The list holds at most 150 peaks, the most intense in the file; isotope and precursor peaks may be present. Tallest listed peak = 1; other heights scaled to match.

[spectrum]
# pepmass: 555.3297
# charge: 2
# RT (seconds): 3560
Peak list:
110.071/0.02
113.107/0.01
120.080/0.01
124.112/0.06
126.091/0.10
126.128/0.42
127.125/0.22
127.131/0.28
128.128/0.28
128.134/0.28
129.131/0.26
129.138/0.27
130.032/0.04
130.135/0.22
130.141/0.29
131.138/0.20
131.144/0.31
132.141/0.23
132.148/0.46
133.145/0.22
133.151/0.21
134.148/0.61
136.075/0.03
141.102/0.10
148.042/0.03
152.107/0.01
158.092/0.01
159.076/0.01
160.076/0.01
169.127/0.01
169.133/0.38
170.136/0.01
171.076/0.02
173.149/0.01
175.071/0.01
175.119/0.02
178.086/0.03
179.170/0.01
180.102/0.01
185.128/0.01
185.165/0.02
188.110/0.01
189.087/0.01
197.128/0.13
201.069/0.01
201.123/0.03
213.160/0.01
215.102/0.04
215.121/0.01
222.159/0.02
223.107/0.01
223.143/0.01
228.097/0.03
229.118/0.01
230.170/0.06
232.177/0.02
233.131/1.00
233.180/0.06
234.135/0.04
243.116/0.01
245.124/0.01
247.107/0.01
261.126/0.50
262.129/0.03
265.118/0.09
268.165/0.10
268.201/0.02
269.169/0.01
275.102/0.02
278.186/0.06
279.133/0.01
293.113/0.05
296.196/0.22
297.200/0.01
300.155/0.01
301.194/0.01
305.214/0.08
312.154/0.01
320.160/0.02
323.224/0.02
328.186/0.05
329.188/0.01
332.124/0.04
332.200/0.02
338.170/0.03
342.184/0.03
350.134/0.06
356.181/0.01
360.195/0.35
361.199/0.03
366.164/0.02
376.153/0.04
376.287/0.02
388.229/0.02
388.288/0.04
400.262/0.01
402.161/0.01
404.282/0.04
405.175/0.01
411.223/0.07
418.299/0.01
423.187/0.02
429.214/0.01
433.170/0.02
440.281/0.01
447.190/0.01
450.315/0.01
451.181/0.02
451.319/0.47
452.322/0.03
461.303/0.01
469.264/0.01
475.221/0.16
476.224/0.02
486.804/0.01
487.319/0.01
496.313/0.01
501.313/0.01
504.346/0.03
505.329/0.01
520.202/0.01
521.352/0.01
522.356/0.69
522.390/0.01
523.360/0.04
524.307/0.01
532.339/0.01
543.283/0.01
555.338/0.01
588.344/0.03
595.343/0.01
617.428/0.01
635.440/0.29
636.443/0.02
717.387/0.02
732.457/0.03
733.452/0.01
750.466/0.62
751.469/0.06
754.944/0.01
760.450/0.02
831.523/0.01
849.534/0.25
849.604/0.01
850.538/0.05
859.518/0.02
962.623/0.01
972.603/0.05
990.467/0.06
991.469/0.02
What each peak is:
y1 451.32
y2 522.36
y3 635.44
y4 750.47
y5 849.53
y6 962.62
b2 261.13
b3 360.20
b4 475.22
y2-H2O 504.35
y2-NH3 505.33
y3-H2O 617.43
y4-H2O 732.46
y5-H2O 831.52
b2-CH4SO 197.13
b2-H2O 243.12
b3-CH4SO 296.20
b3-H2O 342.18
b4-CH4SO 411.22
b5-CH4SO 524.31
b6-CH4SO 595.34
a2 233.13
a3 332.20
internal LA 185.13
internal LV-CO 185.17
internal DL-CO 201.12
internal LV 213.16
internal VD 215.10
internal DL 229.12
internal DLA 300.16
internal LVD 328.19
cleaved tag 305.21
tag reporter 126.13
tag reporter 127.13
tag reporter 127.13
tag reporter 128.13
tag reporter 128.13
tag reporter 129.13
tag reporter 129.14
tag reporter 130.14
tag reporter 130.14
tag reporter 131.14
tag reporter 131.14
tag reporter 132.14
tag reporter 132.15
tag reporter 133.15
tag reporter 133.15
tag reporter 134.15
a2 iso1 234.14
b2 iso1 262.13
b3-CH4SO iso1 297.20
internal LVD iso1 329.19
b3 iso1 361.20
y1 iso1 452.32
b4 iso1 476.22
y2 iso1 523.36
y3 iso1 636.44
y4 iso1 751.47
y5 iso1 850.54
Candidate sequences: {"M(+15.99)LVDLAK(+304.21)": "99%"}
Elemental formula: C43[13C]7H89N9[15N]2O14S; Monoisotopic mass: 1108.6487 Da; Mass error: -3.4 ppm; Bond coverage: 6 of 6; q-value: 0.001; Observed mass: 1108.645 Da; Stretches of unproven order: none

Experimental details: Material from Homo sapiens was analysed. Proteins were digested with trypsin. MS instrument: Orbitrap Exploris 480 | fragmentation: HCD.